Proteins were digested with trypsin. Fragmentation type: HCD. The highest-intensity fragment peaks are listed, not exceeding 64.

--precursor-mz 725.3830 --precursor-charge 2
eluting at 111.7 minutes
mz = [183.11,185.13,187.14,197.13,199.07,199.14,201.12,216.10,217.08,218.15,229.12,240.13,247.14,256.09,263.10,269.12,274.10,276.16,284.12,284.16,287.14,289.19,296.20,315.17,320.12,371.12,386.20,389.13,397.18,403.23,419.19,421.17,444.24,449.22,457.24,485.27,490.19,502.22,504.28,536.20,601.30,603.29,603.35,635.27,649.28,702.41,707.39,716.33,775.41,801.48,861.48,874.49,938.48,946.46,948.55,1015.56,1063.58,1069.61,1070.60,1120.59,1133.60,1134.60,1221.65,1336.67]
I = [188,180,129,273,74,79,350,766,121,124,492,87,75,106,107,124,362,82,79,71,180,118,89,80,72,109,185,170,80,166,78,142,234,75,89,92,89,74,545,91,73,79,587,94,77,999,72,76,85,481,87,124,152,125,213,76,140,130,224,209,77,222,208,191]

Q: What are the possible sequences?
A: IDTGDFVVVTNAAK
Estimated probability: 0.99

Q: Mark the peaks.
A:
218.15	y2+
289.19	y3+
403.23	y4+
504.28	y5+
603.35	y6+
702.41	y7+
801.48	y8+
948.55	y9+
1063.58	y10+
1120.59	y11+
1221.65	y12+
1336.67	y13+
229.12	b2+
649.28	b6+
386.20	y4-NH3+
201.12	a2+
199.07	internal DT-H2O
199.14	internal VV
216.10	internal TN
217.08	internal DT
247.14	internal FV
256.09	internal DTG-H2O
263.10	internal DF
269.12	internal TNA-H2O
274.10	internal DTG
287.14	internal TNA
315.17	internal VTN
320.12	internal GDF
389.13	internal DTGD
419.19	internal GDFV
421.17	internal TGDF

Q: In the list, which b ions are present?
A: b2 and b6.

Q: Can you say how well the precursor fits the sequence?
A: The calculated m/z is 725.3828, so the error is +0.2 ppm.

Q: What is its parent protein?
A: Large ribosomal subunit protein uL13 (rplM, Q8KBK4), residues 54 to 67.

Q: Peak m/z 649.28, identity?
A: m/z 649.28 is assigned as b6+, that is, the first 6 residues (IDTGDF), charge 1+.